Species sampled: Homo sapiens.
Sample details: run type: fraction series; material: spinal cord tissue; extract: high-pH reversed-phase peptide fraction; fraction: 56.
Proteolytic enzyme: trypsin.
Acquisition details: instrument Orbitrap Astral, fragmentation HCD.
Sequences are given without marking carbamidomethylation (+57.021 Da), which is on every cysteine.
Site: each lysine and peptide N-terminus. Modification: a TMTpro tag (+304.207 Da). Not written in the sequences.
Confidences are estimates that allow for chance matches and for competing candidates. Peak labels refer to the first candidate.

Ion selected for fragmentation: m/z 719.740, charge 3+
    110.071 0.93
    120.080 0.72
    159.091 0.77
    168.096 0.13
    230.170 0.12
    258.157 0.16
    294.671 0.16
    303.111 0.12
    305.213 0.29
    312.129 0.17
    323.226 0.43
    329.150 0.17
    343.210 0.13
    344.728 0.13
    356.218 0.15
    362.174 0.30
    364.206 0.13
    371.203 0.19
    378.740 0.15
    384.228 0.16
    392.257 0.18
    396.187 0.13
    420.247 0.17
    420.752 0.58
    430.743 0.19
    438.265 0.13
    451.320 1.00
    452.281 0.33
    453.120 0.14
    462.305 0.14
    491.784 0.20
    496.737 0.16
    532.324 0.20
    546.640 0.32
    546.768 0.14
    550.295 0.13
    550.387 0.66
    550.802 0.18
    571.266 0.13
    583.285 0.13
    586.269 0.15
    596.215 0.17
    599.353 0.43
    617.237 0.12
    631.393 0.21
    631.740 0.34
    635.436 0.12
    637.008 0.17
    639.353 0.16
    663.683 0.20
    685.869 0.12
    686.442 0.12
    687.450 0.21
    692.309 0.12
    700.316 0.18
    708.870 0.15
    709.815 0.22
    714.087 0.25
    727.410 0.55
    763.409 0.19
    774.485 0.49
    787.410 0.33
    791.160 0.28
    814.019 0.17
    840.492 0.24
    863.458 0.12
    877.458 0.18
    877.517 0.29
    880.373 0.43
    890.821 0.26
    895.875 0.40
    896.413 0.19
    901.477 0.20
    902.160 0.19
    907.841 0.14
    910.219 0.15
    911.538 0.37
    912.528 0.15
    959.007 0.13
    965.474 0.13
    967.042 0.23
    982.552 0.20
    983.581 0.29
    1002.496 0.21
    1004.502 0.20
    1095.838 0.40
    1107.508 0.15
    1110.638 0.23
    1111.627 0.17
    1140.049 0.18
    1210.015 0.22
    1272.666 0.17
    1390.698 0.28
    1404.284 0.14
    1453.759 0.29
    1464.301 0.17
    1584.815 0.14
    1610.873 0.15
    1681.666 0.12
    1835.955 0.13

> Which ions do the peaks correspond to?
{"451.320": "y1", "110.071": "H immonium", "159.091": "W immonium", "120.080": "F immonium", "550.387": "y2", "727.410": "b3", "774.485": "y4", "599.353": "b2", "911.538": "b5", "452.281": "b1", "305.213": "cleaved tag", "1453.759": "b10-NH3", "840.492": "b4", "1110.638": "b7", "687.450": "y3", "982.552": "b6", "312.129": "internal SSH", "378.740": "y4-H2O^2"}

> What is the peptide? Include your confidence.
1) FFQLAAQWSSHVK 0.99

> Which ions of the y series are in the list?
y1, y2, y3 and y4.

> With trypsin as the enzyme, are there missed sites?
No, none.

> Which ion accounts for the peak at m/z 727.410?
The ion observed at m/z 727.410 is b3. It represents the first 3 residues (FFQ), charge 1+.